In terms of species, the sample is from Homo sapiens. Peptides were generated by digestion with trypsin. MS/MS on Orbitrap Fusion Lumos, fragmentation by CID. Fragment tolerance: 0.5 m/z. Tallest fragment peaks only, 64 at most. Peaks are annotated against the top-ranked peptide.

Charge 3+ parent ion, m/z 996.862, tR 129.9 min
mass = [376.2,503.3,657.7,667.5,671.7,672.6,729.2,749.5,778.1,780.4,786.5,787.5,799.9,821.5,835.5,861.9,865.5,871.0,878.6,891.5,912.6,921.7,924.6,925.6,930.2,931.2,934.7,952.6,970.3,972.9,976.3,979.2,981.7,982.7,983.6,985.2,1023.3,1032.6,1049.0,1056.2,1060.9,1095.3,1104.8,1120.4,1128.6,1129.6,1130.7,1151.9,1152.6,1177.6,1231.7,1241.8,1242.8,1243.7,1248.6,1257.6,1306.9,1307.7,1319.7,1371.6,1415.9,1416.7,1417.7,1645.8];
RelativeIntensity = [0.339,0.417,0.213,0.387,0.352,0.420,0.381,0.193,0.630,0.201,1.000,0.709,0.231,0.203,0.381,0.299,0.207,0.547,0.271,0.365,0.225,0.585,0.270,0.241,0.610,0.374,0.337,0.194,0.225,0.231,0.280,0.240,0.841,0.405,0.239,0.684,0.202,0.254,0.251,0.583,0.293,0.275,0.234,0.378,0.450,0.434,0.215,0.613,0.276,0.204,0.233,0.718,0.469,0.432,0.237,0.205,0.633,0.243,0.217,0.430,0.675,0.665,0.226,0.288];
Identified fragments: 376.2: y1 +K(+229.16) | 749.5: y4 +NQM | 878.6: y5 +E | 1248.6: y8 +QEL | 1319.7: y9 +A | 924.6: y15 2+ | 972.9: y16 2+ +P | 671.7: b8 2+ | 799.9: b11 2+ +AEG | 835.5: b12 2+ +A | 871.0: b13 2+ +A | 1056.2: b16 2+ +QEL | 1177.6: b18 2+ +EN | 1241.8: b19 2+ +Q | 1231.7: y8-NH3 | 1120.4: y7 or b17 2+
Call: (+229.16)-C(+57.02)K(+229.16)PSLPAEAEGAAQELENQMK(+229.16)
ID confidence: secure
Mods: a TMT 6/10/11-plex tag on the N-terminus, carbamidomethylation on C1, a TMT 6/10/11-plex tag on K2 and a TMT 6/10/11-plex tag on K21; Monoisotopic mass: 2987.5665 Da; Intensity explained: 22%; Cleavages seen: 11 of 20; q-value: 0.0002; Taxon: Homo sapiens; Neutral mass: 2987.564 Da; Residues whose order the peaks leave open: C1-L5, A7-E8, A9-G11, Q14-L16